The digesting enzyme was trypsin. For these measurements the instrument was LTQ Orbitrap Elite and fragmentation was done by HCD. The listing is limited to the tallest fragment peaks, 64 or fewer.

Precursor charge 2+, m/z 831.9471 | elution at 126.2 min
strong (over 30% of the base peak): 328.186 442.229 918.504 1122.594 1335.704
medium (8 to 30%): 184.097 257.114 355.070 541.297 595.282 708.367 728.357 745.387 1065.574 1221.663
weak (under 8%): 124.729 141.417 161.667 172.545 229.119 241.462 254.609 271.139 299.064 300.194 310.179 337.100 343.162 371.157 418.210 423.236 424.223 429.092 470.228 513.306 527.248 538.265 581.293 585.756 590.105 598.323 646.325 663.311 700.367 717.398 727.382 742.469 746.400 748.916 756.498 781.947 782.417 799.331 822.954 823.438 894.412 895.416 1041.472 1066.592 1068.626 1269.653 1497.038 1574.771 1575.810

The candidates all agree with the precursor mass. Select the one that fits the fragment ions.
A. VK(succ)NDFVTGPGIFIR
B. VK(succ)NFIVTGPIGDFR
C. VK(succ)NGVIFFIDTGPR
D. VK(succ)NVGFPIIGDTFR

Selected: D, VK(succ)NVGFPIIGDTFR. Matched b and y ions: 5 for A, 5 for B, 7 for C and 15 for D.

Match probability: 0.99
Assigned peaks: 271.14: NVG internal, 300.19: a2, 310.18: b2-H2O, 328.19: b2, 343.16: K(succ)N internal, 418.21: NVGF internal, 423.24: y3, 424.22: b3-H2O, 442.23: b3, 513.31: a4, 538.27: y4, 541.30: b4, 581.29: b5-NH3, 595.28: y5, 598.32: b5, 708.37: y6, 717.40: a6, 727.38: b6-H2O, 728.36: b6-NH3, 745.39: b6, 782.42: y13++, 823.44: parent-NH3++, 918.50: y8, 1065.57: y9, 1122.59: y10, 1221.66: y11, 1335.70: y12